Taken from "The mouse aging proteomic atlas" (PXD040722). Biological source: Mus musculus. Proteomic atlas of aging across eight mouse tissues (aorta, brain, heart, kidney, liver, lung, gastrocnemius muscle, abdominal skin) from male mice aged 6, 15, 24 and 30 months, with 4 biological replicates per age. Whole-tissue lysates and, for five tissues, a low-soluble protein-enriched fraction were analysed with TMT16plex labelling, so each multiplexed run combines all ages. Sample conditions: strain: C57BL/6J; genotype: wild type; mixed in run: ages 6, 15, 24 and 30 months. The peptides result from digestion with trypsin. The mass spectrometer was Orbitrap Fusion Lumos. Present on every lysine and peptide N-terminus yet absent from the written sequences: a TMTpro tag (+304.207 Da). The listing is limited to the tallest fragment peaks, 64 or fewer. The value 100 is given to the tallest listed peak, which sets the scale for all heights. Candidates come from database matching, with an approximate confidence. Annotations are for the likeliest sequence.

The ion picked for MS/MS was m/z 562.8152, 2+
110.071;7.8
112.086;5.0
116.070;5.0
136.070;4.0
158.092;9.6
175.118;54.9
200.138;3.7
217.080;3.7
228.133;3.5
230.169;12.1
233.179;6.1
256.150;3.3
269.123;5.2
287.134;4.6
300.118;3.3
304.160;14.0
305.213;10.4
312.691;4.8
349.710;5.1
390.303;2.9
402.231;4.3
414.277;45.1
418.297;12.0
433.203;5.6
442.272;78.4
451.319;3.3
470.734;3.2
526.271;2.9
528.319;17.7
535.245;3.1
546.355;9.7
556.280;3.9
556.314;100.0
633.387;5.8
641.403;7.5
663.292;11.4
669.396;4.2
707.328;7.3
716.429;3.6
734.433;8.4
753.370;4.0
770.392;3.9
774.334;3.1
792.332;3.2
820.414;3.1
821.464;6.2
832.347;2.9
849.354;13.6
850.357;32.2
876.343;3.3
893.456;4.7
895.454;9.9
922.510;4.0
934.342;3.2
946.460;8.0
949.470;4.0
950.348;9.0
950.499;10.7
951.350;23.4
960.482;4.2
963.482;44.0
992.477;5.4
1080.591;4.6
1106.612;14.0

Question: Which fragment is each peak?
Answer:
- 175.118: y1 +R
- 304.160: y2 +E
- 707.328: y6
- 418.297: b1 +L
- 546.355: b2 +Q
- 633.387: b3 +S
- 734.433: b4 +T
- 821.464: b5 +S
- 950.499: b6 +E
- 158.092: y1-17
- 287.134: y2-17
- 716.429: b4-18
- 390.303: a1
- 922.510: a6
- 112.086: imm(R-17)
- 305.213: intact tag

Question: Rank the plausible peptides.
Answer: LQSTSER, 99%

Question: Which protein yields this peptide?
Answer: ATP-dependent zinc metalloprotease YME1L1 (Yme1l1, O88967), residues 160 to 166.

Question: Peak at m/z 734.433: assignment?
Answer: The ion b4 gives the peak at m/z 734.433; it corresponds to the first 4 residues (LQST), charge 1+.